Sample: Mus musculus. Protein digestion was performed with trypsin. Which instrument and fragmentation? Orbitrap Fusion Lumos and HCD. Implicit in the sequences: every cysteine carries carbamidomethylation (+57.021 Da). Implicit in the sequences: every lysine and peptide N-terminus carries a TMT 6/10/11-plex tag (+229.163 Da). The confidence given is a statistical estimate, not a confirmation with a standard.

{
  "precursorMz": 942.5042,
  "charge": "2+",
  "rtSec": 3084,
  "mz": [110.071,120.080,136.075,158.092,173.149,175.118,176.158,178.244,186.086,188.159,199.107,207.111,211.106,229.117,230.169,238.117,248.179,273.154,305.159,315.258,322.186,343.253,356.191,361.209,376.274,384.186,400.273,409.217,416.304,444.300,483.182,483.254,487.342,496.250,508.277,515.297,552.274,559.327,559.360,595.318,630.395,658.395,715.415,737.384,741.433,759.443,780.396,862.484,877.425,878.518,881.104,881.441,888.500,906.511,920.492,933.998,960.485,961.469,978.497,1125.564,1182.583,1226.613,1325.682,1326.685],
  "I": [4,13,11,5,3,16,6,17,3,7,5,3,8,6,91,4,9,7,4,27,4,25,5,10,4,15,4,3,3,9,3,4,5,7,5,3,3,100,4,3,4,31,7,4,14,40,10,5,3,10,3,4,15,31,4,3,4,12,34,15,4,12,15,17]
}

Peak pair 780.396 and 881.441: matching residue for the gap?
Gap: 101.045 | Match: threonine (T) | Residue mass: 101.048

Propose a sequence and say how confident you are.
LTN[Deamidated]VTFPTGQVSSFR
Probability: 0.99
Also possible: none in contention

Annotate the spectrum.
120.080 immonium F; 158.092 y1-NH3; 175.118 y1; 186.086 int(GQ); 199.107 int(PT); 230.169 tag ion; 305.159 y2-NH3; 315.258 a1; 322.186 y2; 343.253 b1; 384.186 int(PTGQ); 409.217 y3; 416.304 a2; 444.300 b2; 483.254 int(PTGQV); 496.250 y4; 559.327 b3; 595.318 y5; 630.395 a4; 658.395 b4; 741.433 b5-H2O; 759.443 b5; 780.396 y7; 878.518 a6; 881.441 y8; 888.500 b6-H2O; 906.511 b6; 933.998 prec-NH3++; 960.485 y9-H2O; 961.469 y9-NH3; 978.497 y9; 1125.564 y10; 1226.613 y11; 1325.682 y12; 1326.685 y12 13C

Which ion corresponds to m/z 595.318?
The signal at m/z 595.318 corresponds to y5, namely the last 5 residues (VSSFR), charge 1+.

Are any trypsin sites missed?
No.

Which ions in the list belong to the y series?
y1, y2, y3, y4, y5, y7, y8, y9, y10, y11 and y12.